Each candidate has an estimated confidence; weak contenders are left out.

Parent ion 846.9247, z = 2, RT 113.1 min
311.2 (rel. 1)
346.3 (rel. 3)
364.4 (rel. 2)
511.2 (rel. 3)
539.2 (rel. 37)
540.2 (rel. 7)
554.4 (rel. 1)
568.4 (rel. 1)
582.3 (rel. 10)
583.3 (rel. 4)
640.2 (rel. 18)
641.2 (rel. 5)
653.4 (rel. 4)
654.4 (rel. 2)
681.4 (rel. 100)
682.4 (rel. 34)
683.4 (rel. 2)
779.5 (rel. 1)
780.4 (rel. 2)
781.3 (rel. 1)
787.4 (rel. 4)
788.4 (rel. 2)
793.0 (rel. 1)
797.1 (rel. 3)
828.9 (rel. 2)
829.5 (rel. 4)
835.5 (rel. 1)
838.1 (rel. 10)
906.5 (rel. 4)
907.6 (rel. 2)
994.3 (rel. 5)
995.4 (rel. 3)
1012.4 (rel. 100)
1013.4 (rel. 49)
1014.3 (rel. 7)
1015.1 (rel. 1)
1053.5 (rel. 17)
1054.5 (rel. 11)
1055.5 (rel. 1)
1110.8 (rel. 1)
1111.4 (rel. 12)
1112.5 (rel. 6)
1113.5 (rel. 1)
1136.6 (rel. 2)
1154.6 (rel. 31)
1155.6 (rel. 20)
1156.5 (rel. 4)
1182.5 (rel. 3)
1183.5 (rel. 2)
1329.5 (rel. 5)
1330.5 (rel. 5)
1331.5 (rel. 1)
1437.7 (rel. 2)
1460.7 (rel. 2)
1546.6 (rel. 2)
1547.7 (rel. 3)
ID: HIIFAVPGAFTPGC[+47.9847]SK
How sure: 85%
Runners-up: anything else, probability 15%
PTMs: trioxidation on C14
Elemental formula: C77H117N19O22S
Monoisotopic mass: 1691.8341 Da
Bonds covered: 9 of 15
Source protein: Peroxiredoxin-5 (CGI_10027917, K1R7F8)
Residues: 34-49
Species: Magallana gigas
Labelled peaks: 346.3 [b3-H2O], 364.4 [b3], 511.2 [b4], 539.2 [y5], 540.2 [y5 isotope], 582.3 [b5], 583.3 [b5 isotope], 640.2 [y6], 641.2 [y6 isotope], 653.4 [a6], 681.4 [b6], 682.4 [b6 isotope], 787.4 [y7], 788.4 [y7 isotope], 835.5 [b8], 838.1 [precursor-H2O^2], 906.5 [b9], 907.6 [b9 isotope], 994.3 [y10-H2O], 1012.4 [y10], 1013.4 [y10 isotope], 1053.5 [b10], 1054.5 [b10 isotope], 1111.4 [y11], 1112.5 [y11 isotope], 1136.6 [b11-H2O], 1154.6 [b11], 1155.6 [b11 isotope], 1182.5 [y12], 1183.5 [y12 isotope], 1329.5 [y13], 1330.5 [y13 isotope], 1546.6 [b15]

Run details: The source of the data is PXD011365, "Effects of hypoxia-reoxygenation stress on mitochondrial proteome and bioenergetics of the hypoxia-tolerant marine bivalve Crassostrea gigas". Source species: Magallana gigas. Conditions of this sample: material: gill mitochondria; extract: phosphoprotein-enriched mitochondrial proteins. The proteins underwent trypsin digestion. Fragmented by CID. Fragment masses are of low resolution, good to about 0.5 m/z.